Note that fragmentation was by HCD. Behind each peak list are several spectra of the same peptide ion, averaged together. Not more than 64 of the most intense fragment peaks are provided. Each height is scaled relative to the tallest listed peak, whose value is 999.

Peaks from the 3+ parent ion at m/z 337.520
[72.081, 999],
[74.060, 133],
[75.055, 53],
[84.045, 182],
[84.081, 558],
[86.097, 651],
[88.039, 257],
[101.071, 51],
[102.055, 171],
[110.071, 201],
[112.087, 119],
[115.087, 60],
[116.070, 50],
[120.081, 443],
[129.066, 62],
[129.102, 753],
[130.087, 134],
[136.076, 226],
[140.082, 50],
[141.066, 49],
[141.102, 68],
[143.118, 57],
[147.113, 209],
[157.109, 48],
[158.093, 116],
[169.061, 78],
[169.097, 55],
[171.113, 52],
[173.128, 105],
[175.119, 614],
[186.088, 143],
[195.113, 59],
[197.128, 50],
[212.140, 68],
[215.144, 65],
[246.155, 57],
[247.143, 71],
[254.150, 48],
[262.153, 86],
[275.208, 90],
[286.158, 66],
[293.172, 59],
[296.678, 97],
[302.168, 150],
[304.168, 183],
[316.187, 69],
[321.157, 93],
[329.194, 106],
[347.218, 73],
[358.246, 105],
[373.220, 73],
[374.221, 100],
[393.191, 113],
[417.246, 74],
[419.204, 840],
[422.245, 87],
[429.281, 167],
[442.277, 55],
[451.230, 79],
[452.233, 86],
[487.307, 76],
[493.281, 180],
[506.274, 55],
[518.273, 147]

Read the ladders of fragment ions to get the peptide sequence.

The precursor ion (m/z 337.520, charge 3+) has a neutral mass of 1009.538 Da.

Starting from water plus a proton (19.018), the y series reads from the C-terminus:
y1 147.113: +128.095 = K
y2 275.208: +128.095 = K
y3 422.245: +147.037 = M(+15.99)
y4 493.281: +71.036 = A
Going from the last y ion to the whole peptide (MH+): 517.26 = an unassigned stretch

The b series is read from the N-terminus and starts from a proton (1.007):
b? 419.204: +418.197 = an unassigned stretch
b? 518.273: +99.069 = V

The steps fix [418.197]VAM[+15.9949]KK, where a mass stands for residues that they leave open.

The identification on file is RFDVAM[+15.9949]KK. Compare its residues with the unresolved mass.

Gap 418.197 -> RFD (418.196)
The peptide's calculated mass is 1009.538 Da.

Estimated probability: 99%
Peak annotations: 147.113: y(1) +K; 74.060: y(1)²⁺; 275.208: y(2) +K; 422.245: y(3) +M[+15.9949]; 493.281: y(4) +A; 247.143: y(4)²⁺; 296.678: y(5)²⁺ +V; 419.204: b(3) +RFD; 518.273: b(4) +V; 129.102: y(1)-H2O; 130.087: y(1)-NH3; 358.246: y(3)-CH4SO; 429.281: y(4)-CH4SO; 215.144: y(4)-CH4SO²⁺; 316.187: p-CH4SO³⁺; 72.081: imm V; 84.081: imm K-NH3; 88.039: imm D; 112.087: imm R-NH3; 120.081: imm F